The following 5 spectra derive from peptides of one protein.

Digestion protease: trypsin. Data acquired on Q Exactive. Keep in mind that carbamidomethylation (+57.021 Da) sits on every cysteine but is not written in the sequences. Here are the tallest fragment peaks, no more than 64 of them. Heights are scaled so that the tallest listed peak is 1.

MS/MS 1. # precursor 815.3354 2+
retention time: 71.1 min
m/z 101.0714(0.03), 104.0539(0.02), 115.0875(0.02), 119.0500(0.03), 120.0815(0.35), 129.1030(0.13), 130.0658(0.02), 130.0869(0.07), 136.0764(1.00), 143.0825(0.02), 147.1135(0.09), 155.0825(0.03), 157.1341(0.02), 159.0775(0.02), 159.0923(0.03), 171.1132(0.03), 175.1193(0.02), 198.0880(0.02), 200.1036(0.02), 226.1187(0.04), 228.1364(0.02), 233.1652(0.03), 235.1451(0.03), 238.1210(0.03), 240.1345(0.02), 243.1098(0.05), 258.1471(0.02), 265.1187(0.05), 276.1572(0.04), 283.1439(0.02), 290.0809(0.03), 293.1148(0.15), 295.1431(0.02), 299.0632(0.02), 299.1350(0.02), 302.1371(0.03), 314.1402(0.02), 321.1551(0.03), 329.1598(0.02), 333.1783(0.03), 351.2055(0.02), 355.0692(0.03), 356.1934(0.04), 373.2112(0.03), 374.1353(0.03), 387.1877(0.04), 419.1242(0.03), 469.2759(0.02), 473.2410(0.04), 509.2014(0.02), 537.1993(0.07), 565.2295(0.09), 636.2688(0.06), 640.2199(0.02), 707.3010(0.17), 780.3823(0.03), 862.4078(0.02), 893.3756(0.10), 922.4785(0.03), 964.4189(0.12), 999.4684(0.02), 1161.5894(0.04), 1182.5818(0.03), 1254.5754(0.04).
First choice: [Gln->pyro-Glu]-QDFYEAWAACEEK (99%)
Peaks accounted for:
147.1135,y1
276.1572,y2
565.2295,y4
636.2688,y5
707.3010,y6
893.3756,y7
964.4189,y8
374.1353,b3
537.1993,b4
129.1030,y1-18
130.0869,y1-17
258.1471,y2-18
387.1877,y3-18
509.2014,a4
115.0875,int(AA-28)
143.0825,int(AA)
265.1187,int(YE-28)
290.0809,int(CE)
293.1148,int(YE)
329.1598,int(AWA)
419.1242,int(CEE)
101.0714,imm Q
120.0815,imm F
136.0764,imm Y
159.0923,imm W

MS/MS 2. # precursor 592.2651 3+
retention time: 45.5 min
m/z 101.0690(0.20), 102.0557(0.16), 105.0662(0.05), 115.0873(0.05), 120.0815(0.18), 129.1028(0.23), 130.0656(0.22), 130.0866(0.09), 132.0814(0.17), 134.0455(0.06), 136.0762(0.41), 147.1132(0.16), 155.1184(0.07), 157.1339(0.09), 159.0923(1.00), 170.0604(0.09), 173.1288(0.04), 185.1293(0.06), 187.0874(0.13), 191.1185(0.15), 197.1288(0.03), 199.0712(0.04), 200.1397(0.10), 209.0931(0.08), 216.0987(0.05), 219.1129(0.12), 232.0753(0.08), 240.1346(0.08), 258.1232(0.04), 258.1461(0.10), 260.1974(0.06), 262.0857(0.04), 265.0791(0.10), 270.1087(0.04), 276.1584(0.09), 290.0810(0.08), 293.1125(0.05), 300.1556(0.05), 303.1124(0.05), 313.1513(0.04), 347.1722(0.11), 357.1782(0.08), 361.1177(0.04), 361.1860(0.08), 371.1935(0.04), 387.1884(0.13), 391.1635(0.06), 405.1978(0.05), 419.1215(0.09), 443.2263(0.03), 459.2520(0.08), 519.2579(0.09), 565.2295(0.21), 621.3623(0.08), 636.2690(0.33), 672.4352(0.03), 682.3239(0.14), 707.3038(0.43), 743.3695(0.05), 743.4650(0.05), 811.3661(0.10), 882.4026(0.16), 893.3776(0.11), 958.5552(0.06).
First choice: KQDFYEAWAACEEK (99%)
Peaks accounted for:
147.1132,y1
276.1584,y2
405.1978,y3
565.2295,y4
636.2690,y5
707.3038,y6
893.3776,y7
519.2579,b4
682.3239,b5
811.3661,b6
882.4026,b7
129.1028,y1-18
130.0866,y1-17
258.1461,y2-18
130.0656,y2-17^2
387.1884,y3-18
240.1346,b2-17
232.0753,int(AC)
258.1232,int(AW)
262.0857,int(CE-28)
290.0810,int(CE)
293.1125,int(YE)
303.1124,int(AAC)
361.1177,int(ACE)
391.1635,int(QDF)
419.1215,int(CEE)
102.0557,imm E
120.0815,imm F
136.0762,imm Y
159.0923,imm W

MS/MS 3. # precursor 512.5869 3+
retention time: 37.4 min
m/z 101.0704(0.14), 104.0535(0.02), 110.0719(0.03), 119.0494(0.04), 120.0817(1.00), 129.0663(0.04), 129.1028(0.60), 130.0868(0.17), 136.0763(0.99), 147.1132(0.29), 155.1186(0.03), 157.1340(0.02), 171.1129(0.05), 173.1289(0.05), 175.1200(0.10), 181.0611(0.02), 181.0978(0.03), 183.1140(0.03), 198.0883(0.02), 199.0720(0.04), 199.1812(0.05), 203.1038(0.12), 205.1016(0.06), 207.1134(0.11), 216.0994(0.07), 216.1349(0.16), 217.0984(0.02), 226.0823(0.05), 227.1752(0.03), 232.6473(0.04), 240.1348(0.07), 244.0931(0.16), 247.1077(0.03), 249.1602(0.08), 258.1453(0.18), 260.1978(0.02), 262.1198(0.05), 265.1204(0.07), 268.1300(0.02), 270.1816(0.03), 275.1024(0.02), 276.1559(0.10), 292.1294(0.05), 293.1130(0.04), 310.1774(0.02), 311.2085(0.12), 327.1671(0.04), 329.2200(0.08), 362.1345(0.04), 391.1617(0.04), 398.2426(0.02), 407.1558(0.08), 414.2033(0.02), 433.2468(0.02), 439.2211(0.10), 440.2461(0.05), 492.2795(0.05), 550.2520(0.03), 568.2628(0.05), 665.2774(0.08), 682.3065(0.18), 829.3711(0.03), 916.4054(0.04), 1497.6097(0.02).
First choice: SKLYQSFNEYEK (99%)
Peaks accounted for:
147.1132,y1
276.1559,y2
439.2211,y3
568.2628,y4
682.3065,y5
829.3711,y6
916.4054,y7
216.1349,b2
329.2200,b3
492.2795,b4
129.1028,y1-18
130.0868,y1-17
258.1453,y2-18
550.2520,y4-18
665.2774,y5-17
311.2085,b3-18
198.0883,int(QS-18)
216.0994,int(QS)
226.0823,int(NE-18)
244.0931,int(NE)
262.1198,int(FN)
265.1204,int(EY-28)
275.1024,int(EY-18)
292.1294,int(YQ)
293.1130,int(EY)
391.1617,int(FNE)
407.1558,int(NEY)
101.0704,imm Q
120.0817,imm F
136.0763,imm Y

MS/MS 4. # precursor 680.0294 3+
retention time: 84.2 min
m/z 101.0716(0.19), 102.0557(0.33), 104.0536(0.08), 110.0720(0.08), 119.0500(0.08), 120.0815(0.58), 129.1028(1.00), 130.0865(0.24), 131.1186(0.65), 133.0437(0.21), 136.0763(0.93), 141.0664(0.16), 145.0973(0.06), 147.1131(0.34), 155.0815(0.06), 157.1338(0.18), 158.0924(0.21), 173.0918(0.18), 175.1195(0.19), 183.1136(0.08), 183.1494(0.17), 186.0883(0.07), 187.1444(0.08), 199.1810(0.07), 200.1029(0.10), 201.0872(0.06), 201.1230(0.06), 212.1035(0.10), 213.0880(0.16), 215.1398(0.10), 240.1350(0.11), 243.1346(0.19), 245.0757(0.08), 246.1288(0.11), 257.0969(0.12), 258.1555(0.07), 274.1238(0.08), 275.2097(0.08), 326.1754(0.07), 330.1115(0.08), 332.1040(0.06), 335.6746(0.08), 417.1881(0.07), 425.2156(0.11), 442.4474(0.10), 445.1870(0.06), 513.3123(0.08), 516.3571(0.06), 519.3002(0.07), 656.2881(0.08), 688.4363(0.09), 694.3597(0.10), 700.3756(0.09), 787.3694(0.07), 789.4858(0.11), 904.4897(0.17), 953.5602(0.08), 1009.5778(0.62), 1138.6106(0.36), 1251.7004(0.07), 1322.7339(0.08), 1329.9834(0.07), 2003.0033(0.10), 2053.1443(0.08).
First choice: LCGGGLGTALEGYTTAQLKK (99%)
Peaks accounted for:
147.1131,y1
275.2097,y2
516.3571,y4
688.4363,y6
789.4858,y7
1009.5778,y9
1138.6106,y10
1251.7004,y11
1322.7339,y12
274.1238,b2
445.1870,b5
787.3694,b9
129.1028,y1-18
130.0865,y1-17
246.1288,a2
332.1040,int(CGGG)
101.0716,imm Q
102.0557,imm E
133.0437,imm C(cam)
136.0763,imm Y

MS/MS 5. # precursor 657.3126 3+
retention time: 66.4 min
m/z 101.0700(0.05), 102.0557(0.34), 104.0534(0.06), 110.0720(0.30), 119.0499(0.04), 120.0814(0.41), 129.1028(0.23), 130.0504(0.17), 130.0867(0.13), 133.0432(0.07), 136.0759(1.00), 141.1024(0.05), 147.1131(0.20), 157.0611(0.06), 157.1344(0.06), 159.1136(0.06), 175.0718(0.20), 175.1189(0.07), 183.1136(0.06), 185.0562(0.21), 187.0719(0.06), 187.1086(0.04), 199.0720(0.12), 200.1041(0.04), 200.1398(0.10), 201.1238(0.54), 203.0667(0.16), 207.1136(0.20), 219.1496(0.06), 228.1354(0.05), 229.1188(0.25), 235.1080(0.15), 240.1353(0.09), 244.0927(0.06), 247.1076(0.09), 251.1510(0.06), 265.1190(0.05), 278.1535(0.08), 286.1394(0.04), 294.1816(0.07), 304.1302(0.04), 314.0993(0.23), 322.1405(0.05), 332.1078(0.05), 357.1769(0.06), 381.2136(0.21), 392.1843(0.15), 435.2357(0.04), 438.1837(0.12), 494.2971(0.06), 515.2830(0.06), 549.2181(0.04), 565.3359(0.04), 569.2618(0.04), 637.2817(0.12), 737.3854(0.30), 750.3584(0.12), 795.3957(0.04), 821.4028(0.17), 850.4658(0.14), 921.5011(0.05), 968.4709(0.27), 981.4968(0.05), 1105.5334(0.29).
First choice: DSEYASVLHFALAQCMK (99%)
Peaks accounted for:
147.1131,y1
278.1535,y2
438.1837,y3
637.2817,y5
750.3584,y6
821.4028,y7
968.4709,y8
1105.5334,y9
203.0667,b2
332.1078,b3
129.1028,y1-18
130.0867,y1-17
549.2181,y4-17
185.0562,b2-18
314.0993,b3-18
175.0718,a2
159.1136,int(SV-28)
187.1086,int(SV)
200.1041,int(AQ)
207.1136,int(YA-28)
235.1080,int(YA)
251.1510,int(LH)
304.1302,int(YAS-18)
322.1405,int(YAS)
101.0700,imm Q
102.0557,imm E
104.0534,imm M
110.0720,imm H
120.0814,imm F
133.0432,imm C(cam)
136.0759,imm Y
Likely also present: DIYAIGDAISFK, charge 2, m/z 656.85; its peaks: b2 229.1188, y2 294.1816, y3 381.2136, b3 392.1843, y4 494.2971, y5 565.3359, y7 737.3854, y8 850.4658, y9 921.5011

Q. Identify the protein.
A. ADP-ribosylglycohydrolase (HMPREF9195_01188, A0AA87NMG5, Treponema medium).

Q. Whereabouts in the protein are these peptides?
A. SKLYQSFNEYEK (119-130), LCGGGLGTALEGYTTAQLKK (159-178), DSEYASVLHFALAQCMK (331-347), KQDFYEAWAACEEK (348-361), QDFYEAWAACEEK (349-361).

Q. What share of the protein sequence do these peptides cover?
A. 14%, that is 63 of 463 residues.